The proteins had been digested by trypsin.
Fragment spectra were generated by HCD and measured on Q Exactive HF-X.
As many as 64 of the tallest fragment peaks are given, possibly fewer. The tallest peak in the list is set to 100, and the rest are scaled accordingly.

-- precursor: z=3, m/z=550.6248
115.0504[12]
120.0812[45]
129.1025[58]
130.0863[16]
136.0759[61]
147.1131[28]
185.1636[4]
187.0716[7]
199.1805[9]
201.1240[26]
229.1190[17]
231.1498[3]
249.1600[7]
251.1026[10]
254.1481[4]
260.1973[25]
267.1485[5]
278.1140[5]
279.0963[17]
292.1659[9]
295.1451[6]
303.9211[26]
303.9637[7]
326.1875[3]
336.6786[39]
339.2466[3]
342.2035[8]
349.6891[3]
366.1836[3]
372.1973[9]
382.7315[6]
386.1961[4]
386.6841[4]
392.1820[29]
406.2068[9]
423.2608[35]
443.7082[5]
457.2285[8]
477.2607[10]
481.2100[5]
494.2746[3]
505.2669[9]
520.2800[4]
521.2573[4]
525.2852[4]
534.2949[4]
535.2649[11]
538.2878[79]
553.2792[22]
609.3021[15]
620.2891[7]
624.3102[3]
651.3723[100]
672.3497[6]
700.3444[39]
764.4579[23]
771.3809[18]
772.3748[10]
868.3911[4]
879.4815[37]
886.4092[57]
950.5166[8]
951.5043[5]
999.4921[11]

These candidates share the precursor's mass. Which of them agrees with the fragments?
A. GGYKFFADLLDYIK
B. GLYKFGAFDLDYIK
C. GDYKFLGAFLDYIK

Answer: A

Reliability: 0.99
Fragment annotation: 115.0504 b2 | 120.0812 imm. F | 129.1025 y1-H2O | 130.0863 y1-NH3 | 136.0759 imm. Y | 147.1131 y1 | 187.0716 internal AD | 201.1240 internal DL-CO | 229.1190 internal DL | 251.1026 internal DY-CO | 260.1973 y2 | 267.1485 internal FF-CO | 278.1140 b3 | 279.0963 internal DY | 292.1659 internal YK | 295.1451 internal FF | 326.1875 y5 2+ | 342.2035 internal DLL | 366.1836 internal FFA | 382.7315 y6 2+ | 386.1961 b7 2+ | 392.1820 internal LDY | 406.2068 b4 | 423.2608 y3 | 443.7082 b8 2+ | 457.2285 internal DLLD | 481.2100 internal FFAD | 494.2746 internal KFFA | 505.2669 internal LLDY | 520.2800 y4-H2O | 521.2573 y4-NH3 | 525.2852 a5 | 535.2649 b5-H2O | 538.2878 y4 | 553.2792 b5 | 651.3723 y5 | 672.3497 a6 | 700.3444 b6 | 764.4579 y6 | 771.3809 b7 | 868.3911 b8-H2O | 879.4815 y7 | 886.4092 b8 | 950.5166 y8 | 999.4921 b9